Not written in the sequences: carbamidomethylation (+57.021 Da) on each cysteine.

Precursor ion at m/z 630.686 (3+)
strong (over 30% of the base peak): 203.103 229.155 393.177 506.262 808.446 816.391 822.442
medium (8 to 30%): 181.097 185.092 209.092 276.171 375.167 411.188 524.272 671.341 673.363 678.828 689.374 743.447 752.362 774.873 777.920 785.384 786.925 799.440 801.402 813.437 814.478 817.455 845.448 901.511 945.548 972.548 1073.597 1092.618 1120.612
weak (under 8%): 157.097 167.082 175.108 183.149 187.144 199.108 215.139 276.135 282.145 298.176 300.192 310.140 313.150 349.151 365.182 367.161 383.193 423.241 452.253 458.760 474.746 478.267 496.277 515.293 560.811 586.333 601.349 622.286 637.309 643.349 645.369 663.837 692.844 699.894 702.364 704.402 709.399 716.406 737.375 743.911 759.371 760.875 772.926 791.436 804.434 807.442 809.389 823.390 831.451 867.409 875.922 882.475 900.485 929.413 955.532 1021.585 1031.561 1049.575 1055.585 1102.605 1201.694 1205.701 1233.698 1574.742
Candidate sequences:
#1 EPTTLFKTASALRSSAPL: highly likely
Calculated mass: 1889.0258 Da
Explained intensity: 35%
Bonds covered: 8 of 17
Precursor neutral mass: 1889.036 Da
Peak identities:
y2: 229.155
b16-H2O++: 822.442
y9: 901.511
b4-H2O: 411.188
b5-H2O: 524.272
y11: 1073.597
b15-H2O++: 786.925
y10: 972.548
b2-H2O: 209.092
y7: 743.447
b7-H2O: 799.440
y8: 814.478
b6-H2O: 671.341
a2: 199.108
b8-H2O: 900.485
b3-H2O: 310.140
y10-NH3++: 478.267
y12++: 601.349
b16++: 831.451
y11-H2O: 1055.585
y12: 1201.694
b13-H2O++: 699.894
y3: 300.192

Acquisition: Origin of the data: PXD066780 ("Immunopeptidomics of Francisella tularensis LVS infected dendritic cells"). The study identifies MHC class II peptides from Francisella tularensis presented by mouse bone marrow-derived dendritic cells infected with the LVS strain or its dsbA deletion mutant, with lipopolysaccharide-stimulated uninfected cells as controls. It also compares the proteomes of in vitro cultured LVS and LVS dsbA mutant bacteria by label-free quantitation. No protease step here; the peptides were measured undigested. Mass spectrometer: Q Exactive.